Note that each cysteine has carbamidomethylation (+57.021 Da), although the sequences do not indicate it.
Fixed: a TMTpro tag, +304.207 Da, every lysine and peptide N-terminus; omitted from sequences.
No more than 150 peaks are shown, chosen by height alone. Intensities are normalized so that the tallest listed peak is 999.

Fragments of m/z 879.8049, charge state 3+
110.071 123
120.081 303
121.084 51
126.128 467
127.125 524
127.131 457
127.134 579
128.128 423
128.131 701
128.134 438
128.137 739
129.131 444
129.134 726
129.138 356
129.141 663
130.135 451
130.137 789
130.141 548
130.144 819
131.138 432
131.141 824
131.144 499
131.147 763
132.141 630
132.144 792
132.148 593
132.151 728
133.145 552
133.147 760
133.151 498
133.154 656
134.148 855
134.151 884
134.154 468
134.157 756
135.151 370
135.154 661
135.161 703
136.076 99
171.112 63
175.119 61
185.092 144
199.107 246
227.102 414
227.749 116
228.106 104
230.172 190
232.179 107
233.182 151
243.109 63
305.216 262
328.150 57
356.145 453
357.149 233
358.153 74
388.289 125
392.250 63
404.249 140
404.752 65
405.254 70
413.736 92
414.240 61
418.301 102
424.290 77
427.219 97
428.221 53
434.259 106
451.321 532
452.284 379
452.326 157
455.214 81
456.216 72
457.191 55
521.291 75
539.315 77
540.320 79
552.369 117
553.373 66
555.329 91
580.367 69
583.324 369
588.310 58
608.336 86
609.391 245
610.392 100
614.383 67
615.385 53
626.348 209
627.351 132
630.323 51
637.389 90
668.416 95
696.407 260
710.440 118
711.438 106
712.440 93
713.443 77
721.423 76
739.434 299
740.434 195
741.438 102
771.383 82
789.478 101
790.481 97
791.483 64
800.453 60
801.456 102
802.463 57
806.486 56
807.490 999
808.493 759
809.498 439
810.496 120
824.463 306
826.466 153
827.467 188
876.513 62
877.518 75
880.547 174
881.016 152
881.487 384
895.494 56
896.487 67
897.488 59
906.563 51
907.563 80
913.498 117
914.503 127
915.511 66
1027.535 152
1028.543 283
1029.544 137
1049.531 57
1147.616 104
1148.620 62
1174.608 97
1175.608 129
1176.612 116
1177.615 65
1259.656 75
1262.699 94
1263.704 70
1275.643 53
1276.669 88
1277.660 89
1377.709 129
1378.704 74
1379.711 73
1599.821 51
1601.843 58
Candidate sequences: {"SFSLSSNFTTPEEVPTGTK": "99%"}
Calculated monoisotopic mass: 2636.3831 Da
Precursor error: +3.7 ppm
Backbone bonds with an ion: 14 of 18
Protein match: Zinc finger protein with KRAB and SCAN domains 1 (ZKSCAN1, P17029)
Protein positions: 357-375
Organism: Homo sapiens
Peak identities: 451.321 is y1 +K, 552.369 is y2 +T, 609.391 is y3 +G, 710.440 is y4 +T, 807.490 is y5 +P, 404.249 is y5 2+, 906.563 is y6 +V, 392.250 is b1 +S, 539.315 is b2 +F, 626.348 is b3 +S, 739.434 is b4 +L, 826.466 is b5 +S, 913.498 is b6 +S, 1027.535 is b7 +N, 1174.608 is b8 +F, 789.478 is y5-H2O, 1147.616 is y8-NH3, 608.336 is b3-H2O, 721.423 is b4-H2O, 895.494 is b6-H2O, 711.438 is a4, 328.150 is internal-TPE, 356.145 is internal-PEE, 427.219 is internal-EVPT, 455.214 is internal-PEEV, 457.191 is internal-TPEE, 120.081 is immonium F, 305.216 is intact tag, 126.128 is reporter, 127.125 is reporter, 127.131 is reporter, 127.134 is reporter, 128.128 is reporter, 128.131 is reporter, 128.134 is reporter, 128.137 is reporter, 129.131 is reporter, 129.134 is reporter, 129.138 is reporter, 129.141 is reporter, 130.135 is reporter, 130.137 is reporter, 130.141 is reporter, 130.144 is reporter, 131.138 is reporter, 131.141 is reporter, 131.144 is reporter, 131.147 is reporter, 132.141 is reporter, 132.144 is reporter, 132.148 is reporter, 132.151 is reporter, 133.145 is reporter, 133.147 is reporter, 133.151 is reporter, 133.154 is reporter, 134.148 is reporter, 134.151 is reporter, 134.154 is reporter, 134.157 is reporter, 135.151 is reporter, 135.154 is reporter, 135.161 is reporter, 121.084 is immonium F isotope, 357.149 is internal-PEE isotope, 358.153 is internal-PEE 2nd isotope, 404.752 is y5 2+ isotope, 428.221 is internal-EVPT isotope, 452.326 is y1 isotope, 553.373 is y2 isotope, 610.392 is y3 isotope, 627.351 is b3 isotope, 712.440 is a4 isotope, 713.443 is a4 2nd isotope, 740.434 is b4 isotope, 741.438 is b4 2nd isotope, 790.481 is y5-H2O isotope, 791.483 is y5-H2O 2nd isotope, 808.493 is y5 isotope, 809.498 is y5 2nd isotope, 810.496 is y5 3rd isotope, 914.503 is b6 isotope, 915.511 is b6 2nd isotope, 1148.620 is y8-NH3 isotope, 1175.608 is b8 isotope, 1176.612 is b8 2nd isotope, 1177.615 is b8 3rd isotope

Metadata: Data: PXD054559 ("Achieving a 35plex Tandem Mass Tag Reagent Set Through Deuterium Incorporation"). The sample was sourced from Homo sapiens. Conditions of this sample: material: cells. Digested with trypsin. Fragmented using HCD.